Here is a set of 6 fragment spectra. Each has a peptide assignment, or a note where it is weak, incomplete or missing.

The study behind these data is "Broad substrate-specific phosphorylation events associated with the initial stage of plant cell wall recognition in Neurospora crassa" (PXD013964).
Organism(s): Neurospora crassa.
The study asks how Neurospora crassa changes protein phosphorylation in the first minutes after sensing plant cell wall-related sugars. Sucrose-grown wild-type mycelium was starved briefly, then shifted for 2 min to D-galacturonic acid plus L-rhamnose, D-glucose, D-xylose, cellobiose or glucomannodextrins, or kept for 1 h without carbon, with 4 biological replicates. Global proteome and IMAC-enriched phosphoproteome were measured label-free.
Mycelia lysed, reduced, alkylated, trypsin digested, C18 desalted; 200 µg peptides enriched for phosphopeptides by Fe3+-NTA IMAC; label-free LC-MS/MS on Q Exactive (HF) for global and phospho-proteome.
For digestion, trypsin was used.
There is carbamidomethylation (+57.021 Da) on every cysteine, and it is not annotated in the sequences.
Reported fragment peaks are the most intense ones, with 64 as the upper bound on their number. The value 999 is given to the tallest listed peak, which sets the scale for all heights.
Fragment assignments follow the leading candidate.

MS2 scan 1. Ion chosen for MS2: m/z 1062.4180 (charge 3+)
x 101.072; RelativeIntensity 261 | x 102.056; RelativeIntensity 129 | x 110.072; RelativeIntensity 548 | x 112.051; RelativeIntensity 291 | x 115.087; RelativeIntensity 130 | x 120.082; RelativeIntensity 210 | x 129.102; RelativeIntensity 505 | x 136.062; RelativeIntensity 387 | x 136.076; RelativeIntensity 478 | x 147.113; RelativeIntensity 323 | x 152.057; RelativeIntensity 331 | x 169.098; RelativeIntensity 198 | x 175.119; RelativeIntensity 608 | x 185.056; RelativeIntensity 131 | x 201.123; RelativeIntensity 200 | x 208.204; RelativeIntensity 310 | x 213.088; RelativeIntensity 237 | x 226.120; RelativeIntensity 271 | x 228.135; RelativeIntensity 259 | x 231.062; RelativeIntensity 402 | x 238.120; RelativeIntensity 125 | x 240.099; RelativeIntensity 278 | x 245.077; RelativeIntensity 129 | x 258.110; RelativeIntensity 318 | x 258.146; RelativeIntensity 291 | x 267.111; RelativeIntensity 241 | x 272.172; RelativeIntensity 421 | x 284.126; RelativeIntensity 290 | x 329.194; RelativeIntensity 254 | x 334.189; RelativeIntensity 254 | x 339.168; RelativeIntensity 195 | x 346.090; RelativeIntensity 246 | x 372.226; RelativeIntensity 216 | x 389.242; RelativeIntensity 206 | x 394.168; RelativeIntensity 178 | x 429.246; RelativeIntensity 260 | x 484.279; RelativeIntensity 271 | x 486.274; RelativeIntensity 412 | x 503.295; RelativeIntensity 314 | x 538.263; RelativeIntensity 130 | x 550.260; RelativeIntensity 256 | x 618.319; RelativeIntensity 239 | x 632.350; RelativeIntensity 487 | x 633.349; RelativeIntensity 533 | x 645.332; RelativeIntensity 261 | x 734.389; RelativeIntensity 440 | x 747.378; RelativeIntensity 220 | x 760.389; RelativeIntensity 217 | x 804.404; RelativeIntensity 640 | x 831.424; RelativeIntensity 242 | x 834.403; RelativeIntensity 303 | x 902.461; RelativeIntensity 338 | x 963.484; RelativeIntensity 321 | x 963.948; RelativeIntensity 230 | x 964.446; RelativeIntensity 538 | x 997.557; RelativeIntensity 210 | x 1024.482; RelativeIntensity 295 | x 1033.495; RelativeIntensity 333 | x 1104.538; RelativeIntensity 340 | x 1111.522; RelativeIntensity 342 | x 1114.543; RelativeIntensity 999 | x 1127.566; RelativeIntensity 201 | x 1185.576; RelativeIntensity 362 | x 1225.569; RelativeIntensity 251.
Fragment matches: immonium Q 101.07; immonium E 102.06; immonium H 110.07; y1-H2O 129.10; y1 147.11; b2 231.06; internal DAA 258.11; y2-H2O 258.15; internal APD 284.13; internal PVH 334.19; b3 346.09; y3 389.24; y6 760.39; y7 831.42; y8 902.46; y17++ 964.45; y10 1114.54; y11 1185.58
Possible identities:
1) DDDDSES(+79.97)ADEVPVHES(+79.97)LAPDAAQNEIEK (tentative)
2) DDDDS(+79.97)ESADEVPVHES(+79.97)LAPDAAQNEIEK (tentative)
Localization is not certain.

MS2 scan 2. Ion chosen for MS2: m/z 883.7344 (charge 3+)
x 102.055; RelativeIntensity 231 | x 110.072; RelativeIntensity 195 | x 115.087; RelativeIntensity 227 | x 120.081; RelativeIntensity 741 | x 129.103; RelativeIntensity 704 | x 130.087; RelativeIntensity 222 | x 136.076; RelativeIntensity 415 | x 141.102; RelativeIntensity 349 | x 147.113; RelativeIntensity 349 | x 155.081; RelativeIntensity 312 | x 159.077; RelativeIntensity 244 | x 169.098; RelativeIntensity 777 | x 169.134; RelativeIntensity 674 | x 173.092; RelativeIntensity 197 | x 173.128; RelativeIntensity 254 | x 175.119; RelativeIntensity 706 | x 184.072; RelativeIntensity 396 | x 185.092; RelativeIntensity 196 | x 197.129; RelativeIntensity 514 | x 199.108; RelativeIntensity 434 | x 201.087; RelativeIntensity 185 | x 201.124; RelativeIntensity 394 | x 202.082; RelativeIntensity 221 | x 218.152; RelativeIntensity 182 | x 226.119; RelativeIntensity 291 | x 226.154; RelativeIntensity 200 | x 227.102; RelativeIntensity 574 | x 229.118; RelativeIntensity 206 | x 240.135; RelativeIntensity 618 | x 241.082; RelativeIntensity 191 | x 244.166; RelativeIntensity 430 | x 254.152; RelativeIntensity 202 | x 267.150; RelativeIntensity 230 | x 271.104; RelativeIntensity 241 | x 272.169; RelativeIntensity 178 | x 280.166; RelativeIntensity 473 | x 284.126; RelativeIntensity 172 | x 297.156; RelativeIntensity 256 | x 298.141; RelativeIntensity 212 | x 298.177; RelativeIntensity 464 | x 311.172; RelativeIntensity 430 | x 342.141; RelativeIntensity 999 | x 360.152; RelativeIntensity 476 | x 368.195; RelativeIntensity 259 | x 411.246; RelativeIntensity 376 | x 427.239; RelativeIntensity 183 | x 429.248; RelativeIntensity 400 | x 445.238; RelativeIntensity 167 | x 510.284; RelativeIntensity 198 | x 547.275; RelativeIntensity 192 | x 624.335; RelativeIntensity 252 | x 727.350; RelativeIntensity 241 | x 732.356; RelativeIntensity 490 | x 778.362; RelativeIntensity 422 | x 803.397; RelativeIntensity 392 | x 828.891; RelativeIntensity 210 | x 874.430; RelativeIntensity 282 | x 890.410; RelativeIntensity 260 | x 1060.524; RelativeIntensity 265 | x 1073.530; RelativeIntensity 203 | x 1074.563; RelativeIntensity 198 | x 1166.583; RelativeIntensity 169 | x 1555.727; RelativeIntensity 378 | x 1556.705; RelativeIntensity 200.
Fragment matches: immonium E 102.06; immonium H 110.07; immonium Y 136.08; b2 159.08; y1 175.12; internal GSG-H2O 184.07; internal GSG 202.08; internal SIP-H2O 280.17; internal SIP 298.18; b4-H2O 342.14; b4 360.15; y3 411.25; y7 727.35; y16-H3PO4++ 828.89; y8 890.41; y10 1060.52; y15-H3PO4 1555.73
Possible identities:
1) ASNSIPEPVTPVS(+79.97)DDGLYGSGDVHR (fairly confident)

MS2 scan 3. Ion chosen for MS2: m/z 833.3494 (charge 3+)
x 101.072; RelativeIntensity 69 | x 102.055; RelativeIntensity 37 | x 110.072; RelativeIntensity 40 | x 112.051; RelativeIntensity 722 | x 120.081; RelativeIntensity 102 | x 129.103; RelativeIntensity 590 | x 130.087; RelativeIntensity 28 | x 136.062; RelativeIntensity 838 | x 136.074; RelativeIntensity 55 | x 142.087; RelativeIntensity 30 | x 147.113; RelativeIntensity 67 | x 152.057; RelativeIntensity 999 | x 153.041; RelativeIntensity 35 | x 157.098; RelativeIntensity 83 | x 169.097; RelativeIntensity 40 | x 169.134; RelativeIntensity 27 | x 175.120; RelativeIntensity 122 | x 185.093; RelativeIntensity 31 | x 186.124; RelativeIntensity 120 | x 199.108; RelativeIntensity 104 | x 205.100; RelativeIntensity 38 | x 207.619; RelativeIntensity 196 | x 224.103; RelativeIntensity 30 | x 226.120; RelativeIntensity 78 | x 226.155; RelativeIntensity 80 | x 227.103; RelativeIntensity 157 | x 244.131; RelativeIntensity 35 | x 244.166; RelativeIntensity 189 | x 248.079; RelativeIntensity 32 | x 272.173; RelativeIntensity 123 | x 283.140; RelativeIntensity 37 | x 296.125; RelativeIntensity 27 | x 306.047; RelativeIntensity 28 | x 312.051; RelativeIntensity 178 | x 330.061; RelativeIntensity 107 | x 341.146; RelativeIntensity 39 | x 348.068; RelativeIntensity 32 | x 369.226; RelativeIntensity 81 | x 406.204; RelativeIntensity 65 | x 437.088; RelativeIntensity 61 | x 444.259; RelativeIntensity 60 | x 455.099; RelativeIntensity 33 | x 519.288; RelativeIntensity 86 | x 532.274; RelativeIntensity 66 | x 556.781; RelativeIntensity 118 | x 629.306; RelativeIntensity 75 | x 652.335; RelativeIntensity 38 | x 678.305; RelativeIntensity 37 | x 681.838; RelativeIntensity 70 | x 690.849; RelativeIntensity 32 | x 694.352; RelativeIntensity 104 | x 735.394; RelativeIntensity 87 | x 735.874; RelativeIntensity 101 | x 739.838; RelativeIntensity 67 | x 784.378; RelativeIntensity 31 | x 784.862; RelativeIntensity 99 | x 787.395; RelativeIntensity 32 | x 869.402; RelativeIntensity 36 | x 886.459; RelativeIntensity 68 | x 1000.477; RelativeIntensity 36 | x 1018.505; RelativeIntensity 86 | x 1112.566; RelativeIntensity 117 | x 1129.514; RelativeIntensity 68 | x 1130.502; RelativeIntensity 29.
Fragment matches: immonium E 102.06; y1-H2O 129.10; y1-NH3 130.09; y1 147.11; y2-H2O 226.16; y2 244.17; y10++ 556.78; b6-H3PO4 652.34; y7 787.40; y8 886.46; y10 1112.57
Possible identities:
1) LDKPS(+79.97)EPENS(+79.97)EPEVDENGKPK (fairly confident)

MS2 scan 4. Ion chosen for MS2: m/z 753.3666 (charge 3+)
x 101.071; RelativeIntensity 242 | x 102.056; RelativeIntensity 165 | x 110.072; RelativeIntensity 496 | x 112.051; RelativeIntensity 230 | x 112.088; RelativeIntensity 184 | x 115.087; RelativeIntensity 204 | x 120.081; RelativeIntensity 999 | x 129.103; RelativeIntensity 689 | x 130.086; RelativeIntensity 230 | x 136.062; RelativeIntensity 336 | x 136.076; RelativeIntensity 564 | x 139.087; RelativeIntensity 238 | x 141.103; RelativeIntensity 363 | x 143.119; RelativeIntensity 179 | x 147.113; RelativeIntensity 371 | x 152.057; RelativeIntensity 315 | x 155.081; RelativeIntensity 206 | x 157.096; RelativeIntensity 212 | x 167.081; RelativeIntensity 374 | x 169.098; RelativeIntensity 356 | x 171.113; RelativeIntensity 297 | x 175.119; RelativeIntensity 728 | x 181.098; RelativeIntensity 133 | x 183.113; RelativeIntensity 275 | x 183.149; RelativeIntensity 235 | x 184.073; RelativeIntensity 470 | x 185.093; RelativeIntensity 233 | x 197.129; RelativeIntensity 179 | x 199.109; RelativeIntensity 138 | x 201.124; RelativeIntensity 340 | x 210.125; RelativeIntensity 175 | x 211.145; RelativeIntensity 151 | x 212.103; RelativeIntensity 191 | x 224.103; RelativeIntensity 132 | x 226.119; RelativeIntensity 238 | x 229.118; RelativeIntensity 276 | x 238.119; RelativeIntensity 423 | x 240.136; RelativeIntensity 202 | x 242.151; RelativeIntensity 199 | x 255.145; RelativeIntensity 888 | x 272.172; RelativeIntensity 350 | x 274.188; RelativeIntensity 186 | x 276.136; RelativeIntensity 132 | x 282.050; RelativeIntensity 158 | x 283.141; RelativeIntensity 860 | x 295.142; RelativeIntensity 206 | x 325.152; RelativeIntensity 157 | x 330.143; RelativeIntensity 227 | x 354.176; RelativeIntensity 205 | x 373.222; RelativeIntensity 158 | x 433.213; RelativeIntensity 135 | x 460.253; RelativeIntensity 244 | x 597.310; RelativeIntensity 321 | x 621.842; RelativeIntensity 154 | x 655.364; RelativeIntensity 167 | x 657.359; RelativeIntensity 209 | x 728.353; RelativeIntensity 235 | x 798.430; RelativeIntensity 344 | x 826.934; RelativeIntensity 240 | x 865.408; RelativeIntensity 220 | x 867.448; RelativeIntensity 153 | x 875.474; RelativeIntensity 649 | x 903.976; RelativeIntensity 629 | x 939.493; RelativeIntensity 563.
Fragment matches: immonium Q 101.07; immonium R-NH3 112.09; y1 175.12; b2-H3PO4 184.07; internal GPG 212.10; internal AGP 226.12; internal AAV 242.15; y2-NH3 255.15; y2 272.17; b2 282.05; b3-H3PO4 283.14; b4-H3PO4 354.18; y12++ 621.84; y13++ 657.36; y16++ 798.43; y17++ 826.93; y18++ 875.47; y19++ 903.98; y20++ 939.49
Possible identities:
1) NS(+79.97)VAGPGPNAAAQAAVTAAMRPR (fairly confident)

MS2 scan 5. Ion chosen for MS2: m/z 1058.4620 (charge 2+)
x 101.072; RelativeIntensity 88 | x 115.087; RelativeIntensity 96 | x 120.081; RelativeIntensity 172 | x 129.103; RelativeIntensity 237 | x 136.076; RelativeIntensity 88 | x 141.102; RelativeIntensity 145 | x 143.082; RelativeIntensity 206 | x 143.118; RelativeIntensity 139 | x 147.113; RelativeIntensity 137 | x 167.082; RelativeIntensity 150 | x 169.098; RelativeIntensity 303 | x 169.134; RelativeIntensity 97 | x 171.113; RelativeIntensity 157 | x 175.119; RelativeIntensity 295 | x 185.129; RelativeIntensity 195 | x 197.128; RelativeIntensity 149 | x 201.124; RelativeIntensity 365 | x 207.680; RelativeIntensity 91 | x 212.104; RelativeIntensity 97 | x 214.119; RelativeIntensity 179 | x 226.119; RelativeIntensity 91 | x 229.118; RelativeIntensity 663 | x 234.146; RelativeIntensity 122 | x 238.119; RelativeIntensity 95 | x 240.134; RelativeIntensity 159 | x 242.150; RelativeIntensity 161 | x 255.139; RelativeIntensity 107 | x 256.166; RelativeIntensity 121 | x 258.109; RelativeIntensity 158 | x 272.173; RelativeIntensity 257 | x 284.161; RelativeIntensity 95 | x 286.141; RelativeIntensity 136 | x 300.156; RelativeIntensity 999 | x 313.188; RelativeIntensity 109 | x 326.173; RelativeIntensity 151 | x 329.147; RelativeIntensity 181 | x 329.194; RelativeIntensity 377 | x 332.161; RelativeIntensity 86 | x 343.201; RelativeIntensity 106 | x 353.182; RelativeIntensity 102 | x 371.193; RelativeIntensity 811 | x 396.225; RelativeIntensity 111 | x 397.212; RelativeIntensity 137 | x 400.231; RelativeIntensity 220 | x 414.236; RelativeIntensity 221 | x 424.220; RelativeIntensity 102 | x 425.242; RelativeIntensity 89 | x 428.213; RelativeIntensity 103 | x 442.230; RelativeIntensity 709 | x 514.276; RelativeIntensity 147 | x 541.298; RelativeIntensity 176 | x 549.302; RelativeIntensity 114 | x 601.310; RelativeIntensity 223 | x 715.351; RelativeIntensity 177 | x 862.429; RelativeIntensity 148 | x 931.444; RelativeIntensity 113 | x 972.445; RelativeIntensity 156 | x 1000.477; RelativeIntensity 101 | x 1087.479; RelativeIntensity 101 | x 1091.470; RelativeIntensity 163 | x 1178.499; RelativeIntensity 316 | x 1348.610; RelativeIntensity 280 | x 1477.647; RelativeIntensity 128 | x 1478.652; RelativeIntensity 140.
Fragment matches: internal AA-CO 115.09; immonium F 120.08; internal AA 143.08; internal AV-CO 143.12; internal AV 171.11; y1 175.12; internal LA 185.13; a2 201.12; internal AAA 214.12; internal AGP 226.12; b2 229.12; internal AAV 242.15; internal LAA 256.17; y2 272.17; internal VEG 286.14; b3 300.16; internal AAAV 313.19; y3 329.19; a4 343.20; b4-H2O 353.18; b4 371.19; y4 400.23; a5 414.24; b5-H2O 424.22; b5 442.23; y5 514.28; b6 541.30; y6 601.31; y7 715.35; y8 862.43; y9-H3PO4 931.44; y10-H3PO4 1091.47; y11-H3PO4 1178.50; y13-H3PO4 1348.61; y14-H3PO4 1477.65; y14-H3PO4 isotope 1478.65
Possible identities:
1) DLAAAVEGLSCS(+79.97)FNSNAGPR (fairly confident)

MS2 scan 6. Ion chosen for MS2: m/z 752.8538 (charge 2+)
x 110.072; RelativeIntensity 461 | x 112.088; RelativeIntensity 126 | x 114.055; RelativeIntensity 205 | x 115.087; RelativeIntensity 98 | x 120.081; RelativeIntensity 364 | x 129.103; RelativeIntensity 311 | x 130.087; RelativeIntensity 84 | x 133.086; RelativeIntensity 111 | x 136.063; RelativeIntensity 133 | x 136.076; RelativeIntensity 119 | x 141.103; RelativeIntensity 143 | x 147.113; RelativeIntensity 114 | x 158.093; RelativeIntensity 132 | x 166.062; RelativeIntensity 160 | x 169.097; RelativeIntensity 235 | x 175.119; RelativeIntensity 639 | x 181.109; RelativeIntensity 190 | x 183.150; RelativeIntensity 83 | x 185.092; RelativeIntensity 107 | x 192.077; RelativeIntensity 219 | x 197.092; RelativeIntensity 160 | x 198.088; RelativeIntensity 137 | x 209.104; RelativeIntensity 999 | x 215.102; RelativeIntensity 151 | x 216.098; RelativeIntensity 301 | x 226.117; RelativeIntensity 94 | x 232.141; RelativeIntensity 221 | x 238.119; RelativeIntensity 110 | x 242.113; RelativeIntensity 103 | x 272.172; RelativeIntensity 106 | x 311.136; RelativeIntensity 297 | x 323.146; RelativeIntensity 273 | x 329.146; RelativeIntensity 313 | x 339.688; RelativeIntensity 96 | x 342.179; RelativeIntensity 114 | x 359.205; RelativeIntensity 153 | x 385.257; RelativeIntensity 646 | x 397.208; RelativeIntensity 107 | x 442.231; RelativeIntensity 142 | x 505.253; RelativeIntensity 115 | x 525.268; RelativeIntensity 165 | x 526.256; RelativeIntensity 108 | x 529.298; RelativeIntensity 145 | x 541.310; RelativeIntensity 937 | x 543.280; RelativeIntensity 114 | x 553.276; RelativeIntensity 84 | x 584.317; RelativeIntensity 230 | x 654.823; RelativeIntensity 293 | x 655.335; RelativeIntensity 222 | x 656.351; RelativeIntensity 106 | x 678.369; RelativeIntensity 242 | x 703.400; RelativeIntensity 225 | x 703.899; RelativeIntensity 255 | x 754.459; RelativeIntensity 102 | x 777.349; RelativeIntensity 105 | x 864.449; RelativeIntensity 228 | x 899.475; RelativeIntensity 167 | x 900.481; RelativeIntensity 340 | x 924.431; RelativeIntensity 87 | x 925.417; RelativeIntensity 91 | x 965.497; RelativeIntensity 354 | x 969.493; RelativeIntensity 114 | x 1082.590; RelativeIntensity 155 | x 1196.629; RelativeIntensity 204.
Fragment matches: immonium H 110.07; immonium R-NH3 112.09; b1 114.06; y1-NH3 158.09; y1 175.12; b2-H2O 197.09; b2 215.10; b3-H2O 311.14; b3 329.15; y6-H3PO4++ 339.69; b4 442.23; b5-H2O 525.27; b5-NH3 526.26; y5-H3PO4 541.31; b5 543.28; y6-H3PO4 678.37; y7-H3PO4 864.45; y8-H3PO4 965.50
Possible identities:
1) (+42.01)-ATNITWHPSLS(+79.97)R (tentative)
2) (+42.01)-ATNITWHPS(+79.97)LSR (tentative)
Localization is not certain.